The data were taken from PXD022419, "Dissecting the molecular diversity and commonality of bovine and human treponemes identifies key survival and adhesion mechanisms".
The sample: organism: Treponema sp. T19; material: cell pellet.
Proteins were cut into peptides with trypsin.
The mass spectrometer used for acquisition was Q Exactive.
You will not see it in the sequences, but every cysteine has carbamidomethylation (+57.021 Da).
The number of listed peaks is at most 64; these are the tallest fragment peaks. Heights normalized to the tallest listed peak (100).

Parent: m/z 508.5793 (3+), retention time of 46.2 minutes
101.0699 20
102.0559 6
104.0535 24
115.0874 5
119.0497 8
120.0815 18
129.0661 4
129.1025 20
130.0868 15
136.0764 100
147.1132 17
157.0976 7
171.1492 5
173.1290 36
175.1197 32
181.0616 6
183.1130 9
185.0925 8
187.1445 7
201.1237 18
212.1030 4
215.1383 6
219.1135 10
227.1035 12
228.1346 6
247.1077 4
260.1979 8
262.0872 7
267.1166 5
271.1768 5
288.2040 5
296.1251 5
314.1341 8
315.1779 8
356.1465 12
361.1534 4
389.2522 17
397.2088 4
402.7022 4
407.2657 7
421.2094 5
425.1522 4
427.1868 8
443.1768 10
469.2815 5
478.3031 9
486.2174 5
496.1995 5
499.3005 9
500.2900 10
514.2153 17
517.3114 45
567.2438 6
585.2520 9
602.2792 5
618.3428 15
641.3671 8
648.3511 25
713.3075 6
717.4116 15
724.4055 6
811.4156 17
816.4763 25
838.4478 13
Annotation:
101.0699	imm(Q)
102.0559	imm(E)
104.0535	imm(M)
136.0764	imm(Y)
157.0976	a2
175.1197	y1
185.0925	b2
187.1445	internal-TI-CO
215.1383	internal-TI
227.1035	internal-PE
271.1768	y2-NH3
288.2040	y2
296.1251	b3-H2O
314.1341	b3
356.1465	internal-PEE
361.1534	internal-MQT
389.2522	y3
397.2088	y6-H2O++
443.1768	b4
486.2174	a5
496.1995	b5-H2O
499.3005	y4-H2O
500.2900	y4-NH3
514.2153	b5
517.3114	y4
567.2438	b6-H2O
585.2520	b6
648.3511	y5
713.3075	b7
811.4156	y6
Interpretation: SPEEAAQYMQTIR
Match confidence: 99%
PTMs: none | Calculated mass: 1522.7086 Da | Error: +4.9 ppm | Explained intensity: 57% | Bond coverage: 11 of 12 | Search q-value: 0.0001 | Precursor neutral mass: 1522.716 Da | Residues the ladder does not order: S1-P2